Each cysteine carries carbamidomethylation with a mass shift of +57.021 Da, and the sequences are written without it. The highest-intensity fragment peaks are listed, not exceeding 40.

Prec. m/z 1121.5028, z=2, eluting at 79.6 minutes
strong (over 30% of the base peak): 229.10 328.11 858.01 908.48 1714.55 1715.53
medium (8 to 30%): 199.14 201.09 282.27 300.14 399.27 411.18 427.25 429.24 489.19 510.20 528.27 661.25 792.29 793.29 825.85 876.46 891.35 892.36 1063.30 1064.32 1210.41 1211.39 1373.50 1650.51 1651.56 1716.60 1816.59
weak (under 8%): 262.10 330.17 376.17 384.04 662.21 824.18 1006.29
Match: VEVVTPEDYM[Oxidation]GDVMGDLNSR (99%)
PTMs: oxidation on M10
Elemental formula: C93H148N24O36S2
Theoretical neutral mass: 2240.9929 Da
Mass error: -0.8 ppm
Share of listed intensity explained: 80%
Backbone bonds with an ion: 14 of 19
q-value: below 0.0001
Source protein: Elongation factor G (fusA, D6GR12)
Location: 605-624
Precursor neutral mass: 2240.991 Da
Order not fixed by the main ion series: V1-E2, P6-D8, G15-D16, S19-R20
Annotation: 858.01 y15²⁺ | 328.11 b3 | 229.10 b2 | 908.48 y16²⁺ | 1714.55 y15 | 1715.53 y15 13C | 1063.30 y10 | 891.35 y8 | 661.25 y6 | 489.19 y4 | 201.09 a2 | 792.29 y7 | 427.25 b4 | 399.27 a4 | 1210.41 y11 | 510.20 b5-H2O | 528.27 b5 | 300.14 a3 | 1373.50 y12 | 793.29 y7 13C | 1064.32 y10 13C | 892.36 y8 13C | 1211.39 y11 13C | 262.10 y2 | 376.17 y3 | 662.21 y6 13C | 1006.29 y9

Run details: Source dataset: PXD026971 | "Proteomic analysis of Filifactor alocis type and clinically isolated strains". Biological source: Filifactor alocis. Recorded for this sample: material: cells; medium: fastidious anaerobe agar; time: 3 days; extract: tryptic digest (PreOmics iST). Protein digestion was performed with trypsin. Note that the data were acquired on Orbitrap Fusion with HCD fragmentation. Fragment masses are of low resolution, good to about 0.5 m/z.